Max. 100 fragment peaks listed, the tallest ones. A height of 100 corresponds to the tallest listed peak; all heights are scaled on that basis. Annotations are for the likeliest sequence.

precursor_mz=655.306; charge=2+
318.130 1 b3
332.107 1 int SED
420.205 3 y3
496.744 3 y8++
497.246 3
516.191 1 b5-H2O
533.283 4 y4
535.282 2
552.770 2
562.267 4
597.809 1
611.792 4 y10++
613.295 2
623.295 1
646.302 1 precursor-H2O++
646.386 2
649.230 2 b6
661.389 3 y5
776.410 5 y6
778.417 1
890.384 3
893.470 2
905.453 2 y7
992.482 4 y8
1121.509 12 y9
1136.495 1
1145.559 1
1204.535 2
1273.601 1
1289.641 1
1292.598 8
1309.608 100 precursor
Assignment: STESEDKINMR [99%]
Modifications: none | Chemical formula: C51H88N16O22S | Calculated mass: 1308.5980 Da | Bond coverage: 8 of 10 | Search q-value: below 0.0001 | Protein: Guanylate kinase (gmk, A0A1M5RZX3) | Residues: 140-150 | Organism: Flavobacterium johnsoniae | Precursor neutral mass: 1308.597 Da | Order not fixed by the main ion series: N9-R11

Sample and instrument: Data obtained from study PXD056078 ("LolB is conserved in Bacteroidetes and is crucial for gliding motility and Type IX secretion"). The biological source of the sample is Flavobacterium johnsoniae. The proteins had been digested by trypsin. Mass spectrometer: timsTOF Pro.